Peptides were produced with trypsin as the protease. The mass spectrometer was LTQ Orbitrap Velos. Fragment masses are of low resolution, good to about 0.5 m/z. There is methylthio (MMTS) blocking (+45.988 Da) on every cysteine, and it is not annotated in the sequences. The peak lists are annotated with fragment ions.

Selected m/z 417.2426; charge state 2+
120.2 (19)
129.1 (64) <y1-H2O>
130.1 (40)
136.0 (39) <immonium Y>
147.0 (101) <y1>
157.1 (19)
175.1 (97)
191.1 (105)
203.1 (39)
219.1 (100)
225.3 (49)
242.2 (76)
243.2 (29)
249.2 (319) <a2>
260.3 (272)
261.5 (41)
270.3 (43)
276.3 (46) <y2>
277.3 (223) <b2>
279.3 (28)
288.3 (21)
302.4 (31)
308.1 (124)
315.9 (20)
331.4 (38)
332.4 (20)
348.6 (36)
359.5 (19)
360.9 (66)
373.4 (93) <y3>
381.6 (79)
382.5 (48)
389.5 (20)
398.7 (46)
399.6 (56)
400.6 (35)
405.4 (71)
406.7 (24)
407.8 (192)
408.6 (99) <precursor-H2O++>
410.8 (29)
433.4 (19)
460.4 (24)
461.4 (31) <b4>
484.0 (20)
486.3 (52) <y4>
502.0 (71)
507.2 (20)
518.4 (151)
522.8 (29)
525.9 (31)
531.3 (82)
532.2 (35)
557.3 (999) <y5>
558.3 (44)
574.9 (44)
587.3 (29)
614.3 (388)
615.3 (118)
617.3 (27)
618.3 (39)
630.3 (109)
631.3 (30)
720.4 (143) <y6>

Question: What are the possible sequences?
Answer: IYAIPEK
How sure: confident
Other contenders: none close

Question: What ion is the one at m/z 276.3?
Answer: The signal at m/z 276.3 is annotated y2: the last 2 residues (EK), charge 1+.

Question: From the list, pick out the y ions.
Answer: y1, y2, y3, y4, y5 and y6.

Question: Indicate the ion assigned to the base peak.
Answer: m/z 557.3 is assigned as y5, that is, the last 5 residues (AIPEK), charge 1+.

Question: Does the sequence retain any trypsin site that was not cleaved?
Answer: Missed sites: 0.